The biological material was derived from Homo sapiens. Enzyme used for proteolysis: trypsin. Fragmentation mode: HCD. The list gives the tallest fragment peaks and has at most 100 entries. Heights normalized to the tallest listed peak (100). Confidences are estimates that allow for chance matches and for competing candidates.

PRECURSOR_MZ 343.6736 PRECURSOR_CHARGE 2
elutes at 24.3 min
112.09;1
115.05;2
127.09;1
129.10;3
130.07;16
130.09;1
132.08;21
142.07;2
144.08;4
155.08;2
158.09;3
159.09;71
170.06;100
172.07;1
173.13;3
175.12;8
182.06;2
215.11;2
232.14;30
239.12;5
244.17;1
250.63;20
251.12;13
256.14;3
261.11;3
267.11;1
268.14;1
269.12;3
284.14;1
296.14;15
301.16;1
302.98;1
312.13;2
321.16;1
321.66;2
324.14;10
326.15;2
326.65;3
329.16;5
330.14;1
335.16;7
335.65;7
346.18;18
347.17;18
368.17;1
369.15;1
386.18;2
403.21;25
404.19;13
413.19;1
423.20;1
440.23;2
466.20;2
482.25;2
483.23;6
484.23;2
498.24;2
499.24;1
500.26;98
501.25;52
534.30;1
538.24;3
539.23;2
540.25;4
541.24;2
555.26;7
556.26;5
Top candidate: WPGNGR (prob. 99%)
Theoretical neutral mass: 685.3296 Da
Precursor mass error: +4.4 ppm
Share of listed intensity explained: 47%
Backbone bonds with an ion: 5 of 5
Neutral mass: 685.333 Da
Order not shown by the fragments: none
Labelled peaks:
112.09	imm R-NH3
127.09	PG-CO internal
155.08	PG internal
158.09	y1-NH3
159.09	imm W
175.12	y1
215.11	y2-NH3
232.14	y2
250.63	y5^2
256.14	a2
269.12	PGN internal
284.14	b2
326.15	PGNG internal
329.16	y3-NH3
335.16	parent-NH3^2
346.18	y3
386.18	y4-NH3
403.21	y4
483.23	y5-NH3
500.26	y5